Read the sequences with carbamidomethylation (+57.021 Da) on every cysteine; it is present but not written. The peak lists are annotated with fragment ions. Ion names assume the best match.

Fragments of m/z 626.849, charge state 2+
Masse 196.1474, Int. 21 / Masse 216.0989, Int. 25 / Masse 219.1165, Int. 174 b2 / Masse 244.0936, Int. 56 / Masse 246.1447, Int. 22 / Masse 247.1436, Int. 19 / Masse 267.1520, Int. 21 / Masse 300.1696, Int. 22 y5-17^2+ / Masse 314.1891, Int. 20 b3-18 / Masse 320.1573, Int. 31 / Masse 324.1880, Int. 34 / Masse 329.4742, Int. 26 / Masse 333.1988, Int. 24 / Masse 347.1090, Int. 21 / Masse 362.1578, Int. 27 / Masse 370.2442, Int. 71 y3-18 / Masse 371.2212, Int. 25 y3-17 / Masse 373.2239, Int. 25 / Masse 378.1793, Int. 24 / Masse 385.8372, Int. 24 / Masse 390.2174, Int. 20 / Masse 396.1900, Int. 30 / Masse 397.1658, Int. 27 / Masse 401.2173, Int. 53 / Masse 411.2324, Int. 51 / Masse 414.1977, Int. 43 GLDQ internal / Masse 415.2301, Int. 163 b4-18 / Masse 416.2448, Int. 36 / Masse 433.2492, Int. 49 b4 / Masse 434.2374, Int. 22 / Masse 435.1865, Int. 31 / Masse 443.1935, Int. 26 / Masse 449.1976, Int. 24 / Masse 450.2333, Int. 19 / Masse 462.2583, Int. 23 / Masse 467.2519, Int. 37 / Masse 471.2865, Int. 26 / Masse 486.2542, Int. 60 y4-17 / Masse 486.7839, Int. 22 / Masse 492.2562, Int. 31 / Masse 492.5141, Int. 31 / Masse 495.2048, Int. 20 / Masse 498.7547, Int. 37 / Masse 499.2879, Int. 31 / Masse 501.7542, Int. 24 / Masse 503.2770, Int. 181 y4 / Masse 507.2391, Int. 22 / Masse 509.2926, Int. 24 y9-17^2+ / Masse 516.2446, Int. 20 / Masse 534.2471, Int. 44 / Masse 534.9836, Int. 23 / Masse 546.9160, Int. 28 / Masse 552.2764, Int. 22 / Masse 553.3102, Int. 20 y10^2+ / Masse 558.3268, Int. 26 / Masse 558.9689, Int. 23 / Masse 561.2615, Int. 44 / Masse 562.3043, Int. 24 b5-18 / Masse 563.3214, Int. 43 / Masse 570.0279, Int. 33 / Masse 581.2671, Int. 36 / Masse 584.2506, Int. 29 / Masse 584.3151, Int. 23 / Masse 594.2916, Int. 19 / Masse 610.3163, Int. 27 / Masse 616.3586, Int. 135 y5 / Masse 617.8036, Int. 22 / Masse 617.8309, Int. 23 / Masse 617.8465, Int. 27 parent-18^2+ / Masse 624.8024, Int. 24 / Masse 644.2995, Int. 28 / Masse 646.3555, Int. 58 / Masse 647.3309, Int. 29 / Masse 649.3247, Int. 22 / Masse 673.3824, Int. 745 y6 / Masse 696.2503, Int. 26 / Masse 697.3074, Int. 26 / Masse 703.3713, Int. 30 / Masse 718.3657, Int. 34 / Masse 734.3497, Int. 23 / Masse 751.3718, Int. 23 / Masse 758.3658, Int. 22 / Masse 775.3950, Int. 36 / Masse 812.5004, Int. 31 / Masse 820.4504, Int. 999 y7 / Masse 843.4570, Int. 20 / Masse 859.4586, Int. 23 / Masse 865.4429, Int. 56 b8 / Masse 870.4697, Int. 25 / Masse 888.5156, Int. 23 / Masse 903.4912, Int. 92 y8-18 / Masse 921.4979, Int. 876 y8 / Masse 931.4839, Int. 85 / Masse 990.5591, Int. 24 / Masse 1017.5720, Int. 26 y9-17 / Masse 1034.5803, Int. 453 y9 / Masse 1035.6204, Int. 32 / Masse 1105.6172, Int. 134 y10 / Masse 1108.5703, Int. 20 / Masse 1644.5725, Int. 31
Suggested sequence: FALTFGLDQLK
Assignment confidence: 70%
Other contenders: FALTFGLDQIK - 30%
The sequence fits with Ile and with Leu.
Observed mass: 1251.683 Da

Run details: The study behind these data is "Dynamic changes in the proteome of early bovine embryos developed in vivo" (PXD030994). Sample origin: Bos taurus. Conditions of this sample: strain: Holstein (donor dams); material: pooled embryos; setting: developed in vivo; time: blastocyst. The proteins had been digested by trypsin. Instrument of acquisition: timsTOF Pro.